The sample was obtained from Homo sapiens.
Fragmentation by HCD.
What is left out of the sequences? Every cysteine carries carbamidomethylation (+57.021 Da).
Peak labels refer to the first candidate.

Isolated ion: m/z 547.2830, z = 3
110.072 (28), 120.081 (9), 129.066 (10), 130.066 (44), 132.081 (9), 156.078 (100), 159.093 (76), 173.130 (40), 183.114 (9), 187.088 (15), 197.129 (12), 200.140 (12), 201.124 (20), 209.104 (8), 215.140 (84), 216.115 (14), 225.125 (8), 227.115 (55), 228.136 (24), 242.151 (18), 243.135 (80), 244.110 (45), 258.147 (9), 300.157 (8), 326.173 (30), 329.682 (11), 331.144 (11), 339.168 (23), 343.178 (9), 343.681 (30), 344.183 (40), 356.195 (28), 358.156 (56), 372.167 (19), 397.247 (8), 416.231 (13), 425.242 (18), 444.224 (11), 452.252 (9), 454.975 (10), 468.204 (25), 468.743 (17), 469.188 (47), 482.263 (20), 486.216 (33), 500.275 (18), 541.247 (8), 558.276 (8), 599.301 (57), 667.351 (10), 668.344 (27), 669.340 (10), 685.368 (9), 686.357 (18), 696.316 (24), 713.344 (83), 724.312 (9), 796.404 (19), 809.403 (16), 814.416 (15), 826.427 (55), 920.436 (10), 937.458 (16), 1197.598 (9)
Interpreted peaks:
| m/z | ion |
|---|---|
| 156.078 | y1 |
| 227.115 | y2 |
| 358.156 | y3 |
| 486.216 | y4 |
| 599.301 | y5 |
| 300.157 | y5 2+ |
| 713.344 | y6 |
| 826.427 | y7 |
| 1197.598 | y10 |
| 243.135 | b2 |
| 344.183 | b3 |
| 500.275 | b5 |
| 686.357 | b6 |
| 814.416 | b7 |
| 209.104 | y2-H2O |
| 468.204 | y4-H2O |
| 469.188 | y4-NH3 |
| 696.316 | y6-NH3 |
| 809.403 | y7-NH3 |
| 937.458 | y8-NH3 |
| 225.125 | b2-H2O |
| 326.173 | b3-H2O |
| 425.242 | b4-H2O |
| 482.263 | b5-H2O |
| 668.344 | b6-H2O |
| 796.404 | b7-H2O |
| 215.140 | a2 |
| 173.130 | internal-TV-CO |
| 183.114 | internal-TV-H2O |
| 200.140 | internal-LN-CO |
| 201.124 | internal-TV |
| 216.115 | internal-GW-CO |
| 228.136 | internal-LN |
| 242.151 | internal-QL |
| 244.110 | internal-GW |
| 258.147 | internal-TVG |
| 331.144 | internal-QMA |
| 343.178 | internal-VGW |
| 356.195 | internal-QLN |
| 372.167 | internal-GWQ |
| 444.224 | internal-TVGW |
| 110.072 | imm H |
| 159.093 | imm W |
Best candidate: LETVGWQLNLQMAH, 98%
Modified residues: none
Elemental formula: C73H114N20O21S
Monoisotopic mass: 1638.8188 Da
Backbone bonds with an ion: 12 of 13
Residues whose order the peaks leave open: L1-E2